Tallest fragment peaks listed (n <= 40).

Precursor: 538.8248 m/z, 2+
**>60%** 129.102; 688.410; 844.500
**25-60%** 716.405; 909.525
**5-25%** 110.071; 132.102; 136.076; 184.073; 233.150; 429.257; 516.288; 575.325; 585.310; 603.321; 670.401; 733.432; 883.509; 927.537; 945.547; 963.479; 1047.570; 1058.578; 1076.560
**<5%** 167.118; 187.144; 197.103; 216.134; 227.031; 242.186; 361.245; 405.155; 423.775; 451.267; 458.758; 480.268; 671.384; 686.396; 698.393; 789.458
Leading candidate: GRSKSSLKTL (99%)
Modifications: none
Error: +0.1 ppm
Matched intensity: 53%
Bonds covered: 6 of 9
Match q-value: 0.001
Observed mass: 1075.635 Da
Peak annotations:
a7	688.410
b8	844.500
b7	716.405
b9	945.547
y2	233.150
b6	603.321
b6-H2O	585.310
b9-H2O	927.537
b4	429.257
y1	132.102
a6	575.325
b5	516.288
b2-NH3	197.103
b7-H2O	698.393
y3	361.245

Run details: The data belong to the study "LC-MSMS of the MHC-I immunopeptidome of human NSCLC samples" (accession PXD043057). Sample origin: Homo sapiens. Sample details: material: lung tumor tissue; clinical group: non-small cell lung carcinoma; extract: MHC class I immunoprecipitation (W6/32), eluted peptides. The analysis was done without digesting the sample with a protease. Spectra were acquired on orbitrap.